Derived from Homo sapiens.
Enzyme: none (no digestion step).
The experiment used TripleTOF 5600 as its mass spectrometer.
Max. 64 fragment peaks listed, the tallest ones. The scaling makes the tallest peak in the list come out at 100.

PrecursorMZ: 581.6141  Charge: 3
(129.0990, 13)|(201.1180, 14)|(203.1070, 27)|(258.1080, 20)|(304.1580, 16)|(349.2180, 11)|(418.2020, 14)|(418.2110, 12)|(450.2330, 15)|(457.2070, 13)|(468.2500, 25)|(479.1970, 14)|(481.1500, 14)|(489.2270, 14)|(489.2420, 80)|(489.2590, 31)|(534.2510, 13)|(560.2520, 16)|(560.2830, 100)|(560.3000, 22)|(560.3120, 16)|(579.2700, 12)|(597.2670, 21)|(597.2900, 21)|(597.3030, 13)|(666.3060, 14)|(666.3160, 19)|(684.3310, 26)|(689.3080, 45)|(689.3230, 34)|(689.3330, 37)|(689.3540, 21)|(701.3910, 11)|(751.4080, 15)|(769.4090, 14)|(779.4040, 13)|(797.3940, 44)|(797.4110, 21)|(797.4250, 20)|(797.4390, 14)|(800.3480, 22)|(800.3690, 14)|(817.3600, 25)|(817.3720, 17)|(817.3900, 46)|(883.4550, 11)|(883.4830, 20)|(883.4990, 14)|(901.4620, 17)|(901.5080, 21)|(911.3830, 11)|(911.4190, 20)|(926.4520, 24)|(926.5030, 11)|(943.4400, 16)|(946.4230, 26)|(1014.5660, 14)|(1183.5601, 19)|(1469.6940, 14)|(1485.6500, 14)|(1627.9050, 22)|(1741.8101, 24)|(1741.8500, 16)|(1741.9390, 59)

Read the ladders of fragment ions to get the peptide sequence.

The precursor, m/z 581.6141 with charge state 3+, has neutral mass 1741.820 Da.

y series, read from the C-terminus, beginning at water plus a proton (19.018):
y2 304.1580: +285.1402 = possibly E + R, or V + W (order not shown)
y3 418.2020: +114.0440 = N
y4 489.2420: +71.0400 = A
y5 560.2830: +71.0410 = A
y6 689.3230: +129.0400 = E
y7 817.3720: +128.0490 = Q
y8 946.4230: +129.0510 = E
MH+ minus the last y ion: 796.40 = a gap, not read here

b series from the N-terminal end, starting value H+ (1.007):
b 468.2500: +467.2427 = a gap, not read here
b 597.2900: +129.0400 = E
b 684.3310: +87.0410 = S
b 797.4110: +113.0800 = L/I
b 926.4520: +129.0410 = E
b 1183.5601: +257.1081 = possibly A + W, or E + Q (order not shown)

Sequence with mass gaps: [gap 467.2427]ESLEQEAAN[gap 285.1402]. Mass does not tell L from I, so L stands for either.

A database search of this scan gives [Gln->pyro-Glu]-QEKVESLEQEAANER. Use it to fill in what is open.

The gap of 467.2427 is [Gln->pyro-Glu]-QEKV, calculated 467.238.
The gap of 285.1402 is ER, calculated 285.144.
Peptide mass: 1741.812 Da (calculated).

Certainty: 99%
Interpreted peaks:
304.16: y2+
418.20: y3+
489.24: y4+
560.28: y5+
689.32: y6+
817.37: y7+
946.42: y8+
468.25: b4+
597.29: b5+
684.33: b6+
797.41: b7+
926.45: b8+
1183.56: b10+
800.35: y7-NH3+
450.23: b4-H2O+
579.27: b5-H2O+
666.31: b6-H2O+
779.40: b7-H2O+
769.41: a7+